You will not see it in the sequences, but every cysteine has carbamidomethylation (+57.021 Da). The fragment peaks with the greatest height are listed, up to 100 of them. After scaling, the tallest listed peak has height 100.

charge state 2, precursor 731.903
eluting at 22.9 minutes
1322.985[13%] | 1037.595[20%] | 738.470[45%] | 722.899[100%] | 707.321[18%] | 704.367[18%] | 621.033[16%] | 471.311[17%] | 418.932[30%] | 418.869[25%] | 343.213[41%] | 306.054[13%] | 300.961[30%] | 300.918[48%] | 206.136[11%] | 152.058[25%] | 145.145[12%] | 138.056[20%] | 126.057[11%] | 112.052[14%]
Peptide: EPAQGNQPAVKPAR [0.90]
Monoisotopic mass: 1461.7688 Da
Backbone bonds with an ion: 4 of 13
Measured neutral mass: 1461.791 Da
Order not fixed by the main ion series: E1-Q4, G5-Q7, P8-V10, P12-R14
Assignments: 343.213 [y3+]; 471.311 [y4+]; 707.321 [b7-H2O+]; 722.899 [parent-H2O++]; 738.470 [y7+]; 1037.595 [y10+]

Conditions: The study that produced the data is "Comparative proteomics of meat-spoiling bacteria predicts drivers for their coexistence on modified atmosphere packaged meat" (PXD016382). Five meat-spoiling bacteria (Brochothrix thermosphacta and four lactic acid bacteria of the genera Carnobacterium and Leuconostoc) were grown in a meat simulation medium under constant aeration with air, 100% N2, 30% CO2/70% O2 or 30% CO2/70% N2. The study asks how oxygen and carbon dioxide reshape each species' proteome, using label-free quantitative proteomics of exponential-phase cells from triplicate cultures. Proteolytic enzyme: trypsin. Spectra from Q Exactive HF-X, fragmentation method HCD.